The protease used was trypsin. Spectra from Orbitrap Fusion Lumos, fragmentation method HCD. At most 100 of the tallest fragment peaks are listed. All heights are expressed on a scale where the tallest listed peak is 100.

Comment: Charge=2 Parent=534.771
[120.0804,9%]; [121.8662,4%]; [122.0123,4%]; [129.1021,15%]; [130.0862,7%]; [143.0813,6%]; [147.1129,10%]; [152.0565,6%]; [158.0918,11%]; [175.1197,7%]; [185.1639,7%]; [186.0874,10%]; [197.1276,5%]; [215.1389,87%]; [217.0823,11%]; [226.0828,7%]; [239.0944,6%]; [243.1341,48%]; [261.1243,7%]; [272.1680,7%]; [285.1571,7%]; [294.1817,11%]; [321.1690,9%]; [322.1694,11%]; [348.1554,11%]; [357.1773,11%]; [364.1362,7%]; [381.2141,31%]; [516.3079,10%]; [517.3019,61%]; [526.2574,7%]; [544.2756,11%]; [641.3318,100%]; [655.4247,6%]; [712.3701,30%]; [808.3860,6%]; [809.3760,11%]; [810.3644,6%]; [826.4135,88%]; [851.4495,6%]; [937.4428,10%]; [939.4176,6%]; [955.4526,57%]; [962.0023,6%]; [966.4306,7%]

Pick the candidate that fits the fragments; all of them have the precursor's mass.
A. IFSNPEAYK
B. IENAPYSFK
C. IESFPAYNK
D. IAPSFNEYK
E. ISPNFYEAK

Which one? B, IENAPYSFK. Matched ions (b and y): 4 for A, 11 for B, 5 for C, 2 for D and 2 for E.

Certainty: 99%
Fragment ions: 641.3318 is y5, 826.4135 is y7, 215.1389 is a2, 955.4526 is y8, 243.1341 is b2, 381.2141 is y3, 712.3701 is y6, 129.1021 is y1-H2O, 158.0918 is int NA-CO, 348.1554 is int PYS, 294.1817 is y2, 544.2756 is y4, 357.1773 is b3, 147.1129 is y1, 937.4428 is y8-H2O, 186.0874 is int NA, 321.1690 is y5^2, 120.0804 is imm(F), 526.2574 is precursor-NH3^2, 261.1243 is int PY, 130.0862 is y1-NH3